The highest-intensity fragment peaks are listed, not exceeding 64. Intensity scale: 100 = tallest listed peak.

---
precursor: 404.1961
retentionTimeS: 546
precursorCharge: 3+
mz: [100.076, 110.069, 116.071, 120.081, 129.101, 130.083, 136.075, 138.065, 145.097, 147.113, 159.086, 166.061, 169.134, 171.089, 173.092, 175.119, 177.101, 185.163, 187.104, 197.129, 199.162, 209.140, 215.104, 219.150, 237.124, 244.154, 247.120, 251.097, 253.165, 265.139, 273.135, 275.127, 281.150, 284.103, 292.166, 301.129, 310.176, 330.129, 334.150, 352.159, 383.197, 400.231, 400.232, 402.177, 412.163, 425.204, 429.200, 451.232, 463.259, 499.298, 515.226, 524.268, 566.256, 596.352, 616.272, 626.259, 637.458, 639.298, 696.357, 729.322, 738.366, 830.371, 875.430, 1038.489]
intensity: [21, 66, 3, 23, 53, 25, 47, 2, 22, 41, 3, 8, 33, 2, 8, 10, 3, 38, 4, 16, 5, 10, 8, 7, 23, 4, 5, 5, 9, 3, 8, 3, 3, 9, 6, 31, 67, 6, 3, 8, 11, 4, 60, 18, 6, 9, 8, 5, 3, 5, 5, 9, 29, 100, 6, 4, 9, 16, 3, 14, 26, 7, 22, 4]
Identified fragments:
imm H: 110.069
y1-H2O: 129.101
imm Y: 136.075
a2: 145.097
y1: 147.113
b2: 173.092
y2-H2O: 292.166
y2: 310.176
int. DVD: 330.129
int. HVD: 352.159
int. TYH: 402.177
y3: 425.204
int. VDVD: 429.200
int. HVDV: 451.232
int. YHVD: 515.226
y4: 524.268
y5: 639.298
y6: 738.366
y7: 875.430
y8: 1038.489
Candidates:
1. ATYHVDVDYK (prob. 99%)
Mods: none | Elemental formula: C55H79N13O18 | Monoisotopic mass: 1209.5666 Da | Explained intensity: 43% | Bond coverage: 8 of 9 | Peptide ends: one end was not made by the enzyme

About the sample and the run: Protein cleavage by trypsin.